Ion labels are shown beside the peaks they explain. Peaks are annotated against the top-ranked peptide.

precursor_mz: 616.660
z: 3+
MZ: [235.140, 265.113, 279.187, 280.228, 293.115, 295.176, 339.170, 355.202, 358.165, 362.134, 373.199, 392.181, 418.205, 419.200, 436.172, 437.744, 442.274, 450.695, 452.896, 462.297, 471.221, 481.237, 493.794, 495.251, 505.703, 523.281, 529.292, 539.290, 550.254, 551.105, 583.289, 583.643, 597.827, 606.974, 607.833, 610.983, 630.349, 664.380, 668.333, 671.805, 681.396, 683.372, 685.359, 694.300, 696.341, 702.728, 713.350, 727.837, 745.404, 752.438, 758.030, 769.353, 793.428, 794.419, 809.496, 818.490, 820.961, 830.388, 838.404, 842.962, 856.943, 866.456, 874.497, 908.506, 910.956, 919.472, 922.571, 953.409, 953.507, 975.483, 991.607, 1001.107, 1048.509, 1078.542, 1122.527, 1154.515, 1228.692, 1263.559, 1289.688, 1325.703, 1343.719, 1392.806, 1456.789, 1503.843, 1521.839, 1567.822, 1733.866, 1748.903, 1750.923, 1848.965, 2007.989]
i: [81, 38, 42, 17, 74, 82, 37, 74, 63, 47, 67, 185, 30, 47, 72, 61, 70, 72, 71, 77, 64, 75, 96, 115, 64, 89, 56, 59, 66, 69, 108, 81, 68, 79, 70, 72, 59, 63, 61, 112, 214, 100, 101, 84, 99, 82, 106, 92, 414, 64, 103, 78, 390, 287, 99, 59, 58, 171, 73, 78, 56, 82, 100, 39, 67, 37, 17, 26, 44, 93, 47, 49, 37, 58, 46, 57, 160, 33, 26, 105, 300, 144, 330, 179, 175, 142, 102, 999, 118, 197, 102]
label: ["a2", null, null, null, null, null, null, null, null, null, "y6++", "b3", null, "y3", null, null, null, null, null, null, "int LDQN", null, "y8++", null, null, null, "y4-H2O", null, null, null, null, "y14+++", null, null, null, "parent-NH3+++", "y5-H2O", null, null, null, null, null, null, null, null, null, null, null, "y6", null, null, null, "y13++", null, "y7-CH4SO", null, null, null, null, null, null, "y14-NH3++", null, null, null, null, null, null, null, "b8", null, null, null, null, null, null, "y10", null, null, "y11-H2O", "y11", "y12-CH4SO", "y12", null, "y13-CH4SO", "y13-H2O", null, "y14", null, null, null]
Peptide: VYELDQNLKPTKPM(+15.99)R
Confidence: 75%
Close rivals: VYELDQNLKPTKP(+15.99)MR, probability 25%
Positional isomers that this scan does not fully resolve.
Protein match: Phosphoglycerate mutase 2 (Pgam2, O70250) | Protein positions: 217-231 | Species: Mus musculus

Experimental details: The material is from Mus musculus. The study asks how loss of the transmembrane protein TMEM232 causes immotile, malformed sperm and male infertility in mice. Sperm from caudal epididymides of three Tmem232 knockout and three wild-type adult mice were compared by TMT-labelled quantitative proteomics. Experimental condition: material: sperm from caudal epididymis; time: 8 weeks old; multiplexed genotypes: Tmem232 knockout and wild type. Protein digestion was performed with trypsin. The instrument used was timsTOF Pro. Note that fragments of known charge are reported as if singly charged.